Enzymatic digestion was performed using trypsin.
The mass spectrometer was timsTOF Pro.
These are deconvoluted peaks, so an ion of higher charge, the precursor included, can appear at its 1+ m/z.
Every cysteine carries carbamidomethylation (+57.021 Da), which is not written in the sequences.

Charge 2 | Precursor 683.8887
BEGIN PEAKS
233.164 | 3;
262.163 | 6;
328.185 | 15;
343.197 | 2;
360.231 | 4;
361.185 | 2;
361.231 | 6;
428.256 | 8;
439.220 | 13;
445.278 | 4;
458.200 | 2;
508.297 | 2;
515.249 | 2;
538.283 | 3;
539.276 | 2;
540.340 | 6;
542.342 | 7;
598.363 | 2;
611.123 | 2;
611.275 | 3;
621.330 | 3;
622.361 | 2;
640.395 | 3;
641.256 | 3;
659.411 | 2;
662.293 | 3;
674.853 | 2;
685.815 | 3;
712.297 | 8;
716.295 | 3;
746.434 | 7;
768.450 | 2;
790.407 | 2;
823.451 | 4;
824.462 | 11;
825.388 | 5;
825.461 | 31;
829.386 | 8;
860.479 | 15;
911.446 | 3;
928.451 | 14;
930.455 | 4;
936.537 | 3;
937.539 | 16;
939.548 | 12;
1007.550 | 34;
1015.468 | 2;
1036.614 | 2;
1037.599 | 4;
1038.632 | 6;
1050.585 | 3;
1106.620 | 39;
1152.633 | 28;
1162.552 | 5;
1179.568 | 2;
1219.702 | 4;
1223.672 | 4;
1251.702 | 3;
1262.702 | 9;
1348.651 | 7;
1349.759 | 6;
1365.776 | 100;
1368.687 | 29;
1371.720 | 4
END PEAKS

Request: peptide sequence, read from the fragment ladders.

Charge 2+ and m/z 683.8887 put the neutral mass of the precursor at 1365.763 Da.

Start at 19.018 (water plus a proton) and follow the y series from the C-terminus:
y? 445.278: +426.260 = an open gap
y? 659.411: +214.133 = a gap that fits L/I + T (order open)
y? 746.434: +87.023 = S
y? 860.479: +114.045 = N
y? 1007.550: +147.071 = F
y? 1106.620: +99.070 = V
y? 1219.702: +113.082 = L/I
Last y ion to MH+: 147.07 = F

The b-ion series, read from the N-terminus, with a start of 1.007 (one proton):
b? 360.231: +359.224 = an open gap
b? 621.330: +261.099 = a gap that fits F + N (order open)

These steps get as far as FLVFNS<gap 214.133><gap 426.260>, leaving the gaps open. Each L may be isoleucine.

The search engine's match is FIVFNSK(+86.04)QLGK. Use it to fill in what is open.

214.133 Da is K(+86.04), whose residues add up to 214.132.
426.260 Da is QLGK, whose residues add up to 426.259.
Total: 1365.766 Da calculated, 1365.763 Da from the precursor.

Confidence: 0.90
Peak annotations: 1106.620 [y9]; 1007.550 [y8]; 860.479 [y7]; 428.256 [y4-NH3]; 746.434 [y6]; 445.278 [y4]; 1219.702 [y10]; 360.231 [b3]; 233.164 [a2]; 621.330 [b5]; 361.185 [internal VFN]; 659.411 [y5]